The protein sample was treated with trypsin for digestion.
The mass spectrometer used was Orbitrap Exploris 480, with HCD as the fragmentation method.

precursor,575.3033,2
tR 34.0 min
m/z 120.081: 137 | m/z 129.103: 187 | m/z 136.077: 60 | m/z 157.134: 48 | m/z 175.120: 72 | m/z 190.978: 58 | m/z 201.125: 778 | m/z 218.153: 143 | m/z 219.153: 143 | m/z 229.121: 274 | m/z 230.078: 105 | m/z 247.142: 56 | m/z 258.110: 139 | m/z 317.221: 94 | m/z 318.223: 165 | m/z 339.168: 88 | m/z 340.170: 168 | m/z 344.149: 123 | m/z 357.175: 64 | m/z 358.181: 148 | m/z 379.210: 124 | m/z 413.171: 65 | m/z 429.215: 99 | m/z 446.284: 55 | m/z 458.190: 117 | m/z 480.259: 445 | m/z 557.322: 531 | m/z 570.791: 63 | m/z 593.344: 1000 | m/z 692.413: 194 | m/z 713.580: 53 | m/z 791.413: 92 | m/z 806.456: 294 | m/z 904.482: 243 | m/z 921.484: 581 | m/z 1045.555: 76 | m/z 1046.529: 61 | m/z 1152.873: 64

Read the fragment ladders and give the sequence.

The precursor appears at m/z 575.3033 with charge 2+; its neutral mass is 1148.592 Da.

The y series is read from the C-terminus and starts from water plus a proton (19.018):
y1 175.120: +156.102 = R
y3 379.210: +204.090 = a gap that could be F + G
y4 480.259: +101.049 = T
y5 593.344: +113.085 = L/I
y6 692.413: +99.069 = V
y7 806.456: +114.043 = N
y8 921.484: +115.028 = D
From: last y ion; to: whole peptide (MH+); difference: 228.12 = a gap that could be D + L/I, or E + V

b series, N-terminal end first, starting from the mass of a proton (1.007):
b2 229.121: +228.114 = a gap that could be D + L/I, or E + V
b3 344.149: +115.028 = D
b4 458.190: +114.041 = N

Sequence with mass gaps: [gap 228.114]DNVLT[gap 204.090]R. I and L are not distinguished.

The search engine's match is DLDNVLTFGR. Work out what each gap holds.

DL accounts for the 228.114 gap (calc. 228.111).
FG accounts for the 204.090 gap (calc. 204.090).
The whole peptide comes to 1148.583 Da, against 1148.592 measured.

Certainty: 0.99
Ion assignments: y5 = 593.344 | a2 = 201.125 | y8 = 921.484 | y4 = 480.259 | y7 = 806.456 | b2 = 229.121 | y6 = 692.413 | Imm-F = 120.081 | y3 = 379.210 | b3 = 344.149 | b4 = 458.190 | int. DN = 230.078 | y1 = 175.120